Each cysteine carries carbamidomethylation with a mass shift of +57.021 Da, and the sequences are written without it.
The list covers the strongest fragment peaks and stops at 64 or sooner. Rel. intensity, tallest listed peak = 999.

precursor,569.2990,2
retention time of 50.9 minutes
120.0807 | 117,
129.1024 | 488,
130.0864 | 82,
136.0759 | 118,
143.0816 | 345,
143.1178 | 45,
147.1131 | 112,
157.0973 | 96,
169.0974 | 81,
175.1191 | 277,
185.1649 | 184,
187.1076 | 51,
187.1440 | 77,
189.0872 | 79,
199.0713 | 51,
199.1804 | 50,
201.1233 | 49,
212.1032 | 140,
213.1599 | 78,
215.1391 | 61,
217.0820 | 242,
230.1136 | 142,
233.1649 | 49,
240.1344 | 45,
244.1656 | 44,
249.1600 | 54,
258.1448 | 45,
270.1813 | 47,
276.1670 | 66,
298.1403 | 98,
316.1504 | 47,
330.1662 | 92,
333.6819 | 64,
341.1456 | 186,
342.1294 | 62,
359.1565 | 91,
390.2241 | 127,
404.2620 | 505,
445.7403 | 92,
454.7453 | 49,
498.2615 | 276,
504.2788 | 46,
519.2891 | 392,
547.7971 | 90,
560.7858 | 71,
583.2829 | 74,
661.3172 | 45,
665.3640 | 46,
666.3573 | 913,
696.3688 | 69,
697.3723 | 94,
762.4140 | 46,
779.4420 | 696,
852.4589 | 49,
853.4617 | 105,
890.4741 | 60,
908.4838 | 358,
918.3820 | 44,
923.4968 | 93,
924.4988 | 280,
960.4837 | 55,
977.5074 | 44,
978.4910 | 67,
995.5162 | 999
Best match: (carb)-VSELFDKTR
Confidence in the match: 99%
Lower-ranked matches: none in contention
PTMs: carbamylation on the N-terminus
Chemical formula: C49H80N14O17
Matched intensity: 68%
Protein: Sorting nexin-6 (SNX6, Q9UNH7)
Residues: 270-278
Neutral mass: 1136.583 Da
Order not shown by the fragments: none
Interpreted peaks: 120.0807: immonium F, 143.0816: b1, 175.1191: y1, 189.0872: int. SE-CO, 199.0713: int. SE-H2O, 212.1032: b2-H2O, 217.0820: int. SE, 230.1136: b2, 276.1670: y2, 330.1662: int. SEL, 333.6819: y5++, 341.1456: b3-H2O, 359.1565: b3, 390.2241: y6++, 404.2620: y3, 445.7403: y7-H2O++, 454.7453: y7++, 498.2615: y8++, 504.2788: int. LFDK, 519.2891: y4, 560.7858: precursor-NH3++, 666.3573: y5, 762.4140: y6-NH3, 779.4420: y6, 890.4741: y7-H2O, 908.4838: y7, 977.5074: y8-H2O, 978.4910: y8-NH3, 995.5162: y8

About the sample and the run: organism=Homo sapiens. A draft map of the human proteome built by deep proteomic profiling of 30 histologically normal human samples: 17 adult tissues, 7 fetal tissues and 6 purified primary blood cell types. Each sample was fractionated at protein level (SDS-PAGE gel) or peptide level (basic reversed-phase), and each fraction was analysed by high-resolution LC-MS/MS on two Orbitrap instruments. Experimental condition: clinical group: histologically normal; time: adult; material: natural killer cells; extract: basic reversed-phase peptide fractionation; method: basic reversed-phase fractionation, LTQ Orbitrap Elite; fraction: 07. For digestion, trypsin was used. Fragmentation by HCD.